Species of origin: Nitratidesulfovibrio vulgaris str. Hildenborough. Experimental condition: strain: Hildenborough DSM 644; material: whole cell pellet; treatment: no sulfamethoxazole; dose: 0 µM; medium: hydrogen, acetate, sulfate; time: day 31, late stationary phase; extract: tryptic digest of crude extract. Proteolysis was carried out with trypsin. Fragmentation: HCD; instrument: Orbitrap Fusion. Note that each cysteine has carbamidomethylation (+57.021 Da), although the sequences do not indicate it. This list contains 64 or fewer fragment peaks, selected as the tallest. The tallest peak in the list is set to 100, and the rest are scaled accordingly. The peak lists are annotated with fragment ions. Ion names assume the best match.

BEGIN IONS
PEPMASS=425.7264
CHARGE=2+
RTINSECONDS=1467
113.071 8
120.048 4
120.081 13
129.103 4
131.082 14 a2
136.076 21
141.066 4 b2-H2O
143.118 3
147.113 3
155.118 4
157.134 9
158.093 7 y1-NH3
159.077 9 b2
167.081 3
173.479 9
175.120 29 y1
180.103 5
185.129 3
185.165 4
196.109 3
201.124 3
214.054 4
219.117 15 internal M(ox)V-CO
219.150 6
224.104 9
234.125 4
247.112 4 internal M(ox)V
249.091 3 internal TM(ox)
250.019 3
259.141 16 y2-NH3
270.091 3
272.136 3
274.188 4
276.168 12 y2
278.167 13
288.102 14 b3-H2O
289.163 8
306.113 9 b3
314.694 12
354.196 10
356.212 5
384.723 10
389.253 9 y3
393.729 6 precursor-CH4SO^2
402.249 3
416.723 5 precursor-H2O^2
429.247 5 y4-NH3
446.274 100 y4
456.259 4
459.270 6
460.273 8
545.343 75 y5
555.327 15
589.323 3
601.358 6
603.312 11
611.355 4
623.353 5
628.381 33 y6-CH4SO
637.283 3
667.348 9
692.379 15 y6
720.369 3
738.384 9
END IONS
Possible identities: {"GTM(ox)VGITR": "secure, 99%"}
PTMs: oxidation on M3 | Calculated monoisotopic mass: 849.4378 Da | Mass error: +0.5 ppm | Bond coverage: 6 of 7 | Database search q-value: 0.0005 | From protein: Glycerol kinase (glpK, Q726H4) | Precursor neutral mass: 849.438 Da